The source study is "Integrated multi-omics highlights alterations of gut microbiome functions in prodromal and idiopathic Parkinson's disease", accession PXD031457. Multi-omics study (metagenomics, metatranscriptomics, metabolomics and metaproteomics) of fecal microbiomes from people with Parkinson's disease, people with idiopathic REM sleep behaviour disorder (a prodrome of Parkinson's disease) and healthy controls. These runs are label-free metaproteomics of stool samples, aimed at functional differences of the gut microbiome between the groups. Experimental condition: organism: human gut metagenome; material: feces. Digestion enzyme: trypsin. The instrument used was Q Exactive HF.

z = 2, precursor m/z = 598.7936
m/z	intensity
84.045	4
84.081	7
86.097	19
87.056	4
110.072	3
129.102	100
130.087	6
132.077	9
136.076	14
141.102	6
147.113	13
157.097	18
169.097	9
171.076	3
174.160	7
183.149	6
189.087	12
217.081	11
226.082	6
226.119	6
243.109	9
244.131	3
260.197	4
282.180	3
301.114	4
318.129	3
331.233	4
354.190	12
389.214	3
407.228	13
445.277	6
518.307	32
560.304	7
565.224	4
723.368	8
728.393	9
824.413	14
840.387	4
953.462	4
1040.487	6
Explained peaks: [(147.113, "y1"), (260.197, "y2"), (331.233, "y3"), (445.277, "y4"), (560.304, "y5"), (723.368, "y6"), (824.413, "y7"), (953.462, "y8"), (1040.487, "y9"), (157.097, "b2"), (244.131, "b3"), (130.087, "y1-NH3"), (226.119, "b3-H2O"), (129.102, "a2"), (189.087, "internal-SE-CO"), (217.081, "internal-SE"), (301.114, "internal-DNA"), (318.129, "internal-SET"), (84.045, "imm. E-H2O"), (84.081, "imm. K-NH3"), (86.097, "imm. L/I"), (87.056, "imm. N"), (136.076, "imm. Y")]
Putative peptide: GVSETYDNALK
Posterior probability: 99%
Mods: none
Formula: C51H81N13O20
Calculated mass: 1195.5721 Da
Bond coverage: 9 of 10
Order not shown by the fragments: G1-V2